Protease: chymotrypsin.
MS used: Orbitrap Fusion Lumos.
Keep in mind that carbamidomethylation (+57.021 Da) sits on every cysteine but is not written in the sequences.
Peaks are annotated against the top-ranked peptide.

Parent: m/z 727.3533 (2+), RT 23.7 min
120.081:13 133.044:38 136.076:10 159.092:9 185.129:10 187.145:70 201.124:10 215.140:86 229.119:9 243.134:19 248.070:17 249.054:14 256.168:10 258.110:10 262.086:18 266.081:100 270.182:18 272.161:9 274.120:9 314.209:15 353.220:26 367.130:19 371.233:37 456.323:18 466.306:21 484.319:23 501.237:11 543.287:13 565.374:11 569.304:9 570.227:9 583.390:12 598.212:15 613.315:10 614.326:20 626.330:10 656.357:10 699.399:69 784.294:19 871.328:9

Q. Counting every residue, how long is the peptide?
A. Residues: 14.

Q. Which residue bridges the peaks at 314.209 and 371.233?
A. The residue mass of glycine (G) is 57.021, which matches the gap of 57.024.

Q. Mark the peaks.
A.
266.081,y2 +CS
367.130,y3 +T
598.212,y6 +GSS
784.294,y7 +W
871.328,y8 +S
215.140,b2 +TL
314.209,b3 +V
371.233,b4 +G
484.319,b5 +I
583.390,b6 +V
248.070,y2-H2O
353.220,b4-H2O
466.306,b5-H2O
565.374,b6-H2O
187.145,a2
456.323,a5
262.086,internal TC
270.182,internal LVG
274.120,internal SW
133.044,immonium C(cam)
159.092,immonium W

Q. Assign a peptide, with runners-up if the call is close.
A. TLVGIVSWGSSTCS, probability 0.99

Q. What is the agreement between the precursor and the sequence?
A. The calculated m/z comes out at 727.3532, for an error of +0.1 ppm.

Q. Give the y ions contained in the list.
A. y2, y3, y6, y7 and y8.

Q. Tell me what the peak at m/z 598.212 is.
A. Peak m/z 598.212 -> y6: the last 6 residues (GSSTCS), charge 1+.

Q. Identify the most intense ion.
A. m/z 266.081 represents y2, namely the last 2 residues (CS), charge 1+.